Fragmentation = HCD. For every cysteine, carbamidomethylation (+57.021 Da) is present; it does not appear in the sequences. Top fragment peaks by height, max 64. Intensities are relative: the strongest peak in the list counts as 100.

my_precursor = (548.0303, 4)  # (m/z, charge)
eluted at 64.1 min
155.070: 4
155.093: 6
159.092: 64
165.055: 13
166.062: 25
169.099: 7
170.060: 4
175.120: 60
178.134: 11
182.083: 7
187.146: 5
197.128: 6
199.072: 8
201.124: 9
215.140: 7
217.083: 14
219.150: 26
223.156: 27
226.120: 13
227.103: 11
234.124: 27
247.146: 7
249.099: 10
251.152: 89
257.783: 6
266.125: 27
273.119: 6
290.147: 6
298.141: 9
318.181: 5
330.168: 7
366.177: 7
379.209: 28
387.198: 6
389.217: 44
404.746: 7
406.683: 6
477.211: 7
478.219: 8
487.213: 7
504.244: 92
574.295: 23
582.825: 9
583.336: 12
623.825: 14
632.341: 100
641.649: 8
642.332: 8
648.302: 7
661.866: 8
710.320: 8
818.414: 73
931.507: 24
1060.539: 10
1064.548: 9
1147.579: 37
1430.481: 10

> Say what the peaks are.
159.092 → immonium W
175.120 → y1
199.072 → int SE-H2O
217.083 → int SE
219.150 → int FV-CO
223.156 → a2
247.146 → int FV
251.152 → b2
266.125 → int HQ
273.119 → y2-NH3
290.147 → y2
330.168 → int SEL
379.209 → b3
389.217 → y3
487.213 → y4-NH3
504.244 → y4
574.295 → y9^2+
623.825 → y10^2+
632.341 → y5
818.414 → y6
931.507 → y7
1060.539 → y8
1147.579 → y9

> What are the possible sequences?
LHQSSDKFVSELWKDVDR
Probability correct: 99%
Also possible: none in contention

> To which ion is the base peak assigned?
Ion y5 is the peak at m/z 632.341: the last 5 residues (KDVDR), charge 1+.

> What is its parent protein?
Myosin-9 (MYH9, P35579), residues 600 to 617.